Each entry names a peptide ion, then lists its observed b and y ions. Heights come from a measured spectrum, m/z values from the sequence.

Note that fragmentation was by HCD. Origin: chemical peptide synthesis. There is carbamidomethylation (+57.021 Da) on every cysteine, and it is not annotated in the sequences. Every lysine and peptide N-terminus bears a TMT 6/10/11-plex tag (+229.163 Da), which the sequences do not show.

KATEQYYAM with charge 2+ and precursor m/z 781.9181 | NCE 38
m/z 150.058: 70 <y_1>
m/z 221.095: 60 <y_2>
m/z 444.781: 400 <b_4^2+>
m/z 508.811: 1000 <b_5^2+>
m/z 587.428: 70 <b_1>
m/z 590.342: 360 <b_6^2+>
m/z 658.465: 20 <b_2>
m/z 671.874: 70 <b_7^2+>
m/z 707.393: 20 <b_8^2+>
m/z 759.513: 20 <b_3>
m/z 888.555: 70 <b_4>
m/z 1016.614: 80 <b_5>
m/z 1179.677: 20 <b_6>

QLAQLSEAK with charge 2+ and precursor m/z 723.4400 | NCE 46
m/z 358.229: 1000 <b_1>
m/z 376.276: 180 <y_1>
m/z 447.313: 180 <y_2>
m/z 471.313: 420 <b_2>
m/z 542.350: 330 <b_3>
m/z 576.355: 50 <y_3>
m/z 663.387: 100 <y_4>
m/z 670.409: 250 <b_4>
m/z 776.472: 60 <y_5>
m/z 783.493: 50 <b_5>
m/z 870.525: 20 <b_6>
m/z 975.567: 20 <y_7>

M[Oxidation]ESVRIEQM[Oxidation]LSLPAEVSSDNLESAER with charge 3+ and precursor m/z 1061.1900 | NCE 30
m/z 175.119: 111 <y_1>
m/z 462.231: 222 <y_4>
m/z 545.792: 111 <b_7^2+>
m/z 739.881: 111 <b_10^2+>
m/z 752.350: 444 <y_14^2+>
m/z 783.397: 444 <b_11^2+>
m/z 818.400: 444 <y_7>
m/z 839.939: 556 <b_12^2+>
m/z 988.505: 222 <b_15^2+>
m/z 1020.459: 222 <y_9>
m/z 1038.039: 222 <b_16^2+>
m/z 1107.491: 556 <y_10>
m/z 1182.585: 111 <b_19^2+>
m/z 1206.560: 333 <y_11>
m/z 1335.602: 111 <y_12>
m/z 1503.692: 1000 <y_14>

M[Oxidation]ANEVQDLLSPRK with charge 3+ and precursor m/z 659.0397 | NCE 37
m/z 315.218: 80 <y_3^2+>
m/z 358.734: 40 <y_4^2+>
m/z 376.276: 190 <y_1>
m/z 377.206: 40 <b_1>
m/z 415.276: 40 <y_5^2+>
m/z 448.243: 10 <b_2>
m/z 471.819: 1000 <y_6^2+>
m/z 529.332: 30 <y_7^2+>
m/z 562.286: 20 <b_3>
m/z 593.361: 40 <y_8^2+>
m/z 629.430: 40 <y_3>
m/z 642.896: 90 <y_9^2+>
m/z 691.328: 100 <b_4>
m/z 707.417: 40 <y_10^2+>
m/z 716.462: 80 <y_4>
m/z 764.438: 100 <y_11^2+>
m/z 790.397: 50 <b_5>
m/z 799.957: 230 <y_12^2+>
m/z 829.546: 60 <y_5>
m/z 942.630: 40 <y_6>
m/z 1033.482: 70 <b_7>
m/z 1057.657: 50 <y_7>
m/z 1146.566: 20 <b_8>
m/z 1185.715: 70 <y_8>
m/z 1284.784: 30 <y_9>
m/z 1599.836: 40 <b_12>

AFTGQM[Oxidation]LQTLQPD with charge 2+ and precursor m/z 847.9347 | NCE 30
m/z 134.045: 60 <y_1>
m/z 231.098: 1000 <y_2>
m/z 301.207: 30 <b_1>
m/z 359.156: 40 <y_3>
m/z 448.276: 40 <b_2>
m/z 549.323: 50 <b_3>
m/z 606.345: 30 <b_4>
m/z 734.403: 210 <b_5>
m/z 881.439: 290 <b_6>
m/z 994.523: 240 <b_7>
m/z 1122.582: 120 <b_8>
m/z 1223.629: 80 <b_9>
m/z 1336.713: 80 <b_10>
m/z 1464.772: 120 <b_11>

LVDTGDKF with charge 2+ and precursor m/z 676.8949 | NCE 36
m/z 166.086: 40 <y_1>
m/z 343.254: 600 <b_1>
m/z 442.323: 290 <b_2>
m/z 523.344: 1000 <y_2>
m/z 557.350: 860 <b_3>
m/z 594.355: 150 <b_7^2+>
m/z 638.371: 80 <y_3>
m/z 658.397: 110 <b_4>
m/z 695.393: 210 <y_4>
m/z 715.419: 60 <b_5>
m/z 796.440: 740 <y_5>
m/z 830.446: 780 <b_6>
m/z 911.467: 400 <y_6>
m/z 1010.536: 560 <y_7>

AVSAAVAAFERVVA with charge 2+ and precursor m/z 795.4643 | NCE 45
m/z 189.123: 60 <y_2>
m/z 301.207: 910 <b_1>
m/z 400.276: 340 <b_2>
m/z 444.293: 260 <y_4>
m/z 487.308: 260 <b_3>
m/z 558.345: 460 <b_4>
m/z 573.336: 70 <y_5>
m/z 629.382: 1000 <b_5>
m/z 651.872: 70 <b_11^2+>
m/z 728.450: 460 <b_6>
m/z 791.441: 80 <y_7>
m/z 799.488: 410 <b_7>
m/z 862.478: 90 <y_8>
m/z 870.525: 210 <b_8>
m/z 961.547: 70 <y_9>
m/z 1032.584: 70 <y_10>
m/z 1103.621: 60 <y_11>
m/z 1146.636: 40 <b_10>
m/z 1190.653: 140 <y_12>
m/z 1289.721: 80 <y_13>